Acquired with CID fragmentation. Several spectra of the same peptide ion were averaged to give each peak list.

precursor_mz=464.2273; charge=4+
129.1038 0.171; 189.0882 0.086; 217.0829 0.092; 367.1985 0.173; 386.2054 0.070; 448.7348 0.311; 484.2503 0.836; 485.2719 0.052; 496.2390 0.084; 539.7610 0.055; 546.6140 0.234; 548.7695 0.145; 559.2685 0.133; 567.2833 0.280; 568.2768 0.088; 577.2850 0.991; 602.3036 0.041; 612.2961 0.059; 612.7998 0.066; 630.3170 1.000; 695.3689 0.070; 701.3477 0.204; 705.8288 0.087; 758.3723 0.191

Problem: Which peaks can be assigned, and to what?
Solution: y1-H2O at 129.1038; a2 at 189.0882; b2 at 217.0829; y3 at 367.1985; internal-KDAA at 386.2054; y8²⁺ at 448.7348; y9²⁺ at 484.2503; y4 at 496.2390; y10-H2O²⁺ at 539.7610; y16³⁺ at 546.6140; y10²⁺ at 548.7695; b5 at 559.2685; y5 at 567.2833; y11-H2O²⁺ at 568.2768; y11²⁺ at 577.2850; b6-H2O at 612.2961; y12²⁺ at 612.7998; b6 at 630.3170; y6 at 695.3689; b7 at 701.3477; y14²⁺ at 705.8288; b8 at 758.3723

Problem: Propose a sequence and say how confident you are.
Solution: DTVKDAAGEASNKAEYGK
Reliability: 99%

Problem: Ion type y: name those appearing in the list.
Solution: y3, y4, y5, y6, y8, y9, y10, y11, y12, y14 and y16.

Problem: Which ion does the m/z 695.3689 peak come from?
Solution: mz=695.3689; ion=y6; description=the last 6 residues (KAEYGK), charge 1+